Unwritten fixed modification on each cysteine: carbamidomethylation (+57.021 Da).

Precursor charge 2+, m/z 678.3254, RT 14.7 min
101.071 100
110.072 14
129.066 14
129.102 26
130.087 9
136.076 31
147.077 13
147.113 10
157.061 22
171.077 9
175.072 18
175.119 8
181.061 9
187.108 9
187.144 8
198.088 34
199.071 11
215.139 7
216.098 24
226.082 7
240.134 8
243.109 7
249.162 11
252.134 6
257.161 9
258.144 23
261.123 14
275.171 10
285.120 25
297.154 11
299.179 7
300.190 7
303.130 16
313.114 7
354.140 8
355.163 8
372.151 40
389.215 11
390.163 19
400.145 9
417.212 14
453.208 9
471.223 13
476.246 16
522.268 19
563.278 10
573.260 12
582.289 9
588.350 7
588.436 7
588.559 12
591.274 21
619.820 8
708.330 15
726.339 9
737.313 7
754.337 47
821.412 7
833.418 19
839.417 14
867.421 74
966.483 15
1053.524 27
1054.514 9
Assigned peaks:
mz,ion
147.11,y1 +K
275.17,y2 +Q
389.22,y3 +N
476.25,y4 +S
591.27,y5 +S(+27.99)
754.34,y6 +Y
867.42,y7 +L
966.48,y8 +V
1053.52,y9 +S
175.07,b2 +SS
303.13,b3 +Q
390.16,b4 +S
129.10,y1-H2O
130.09,y1-NH3
257.16,y2-H2O
258.14,y2-NH3
573.26,y5-H2O
737.31,y6-NH3
582.29,y10-H2O^2
157.06,b2-H2O
285.12,b3-H2O
372.15,b4-H2O
471.22,b5-H2O
147.08,a2
187.11,int SV
198.09,int SQ-H2O
216.10,int SQ
243.11,int NQ
300.19,int SVL
101.07,immonium Q
136.08,immonium Y
ID: SSQSVLYS(+27.99)SNQK, probability 0.85; other, probability 0.15
PTMs: formylation on S8 | Precursor mass error: -0.2 ppm | Explained intensity: 68% | Cleavages seen: 10 of 11

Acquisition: The digest was prepared with trypsin. Acquired on Q Exactive HF with HCD.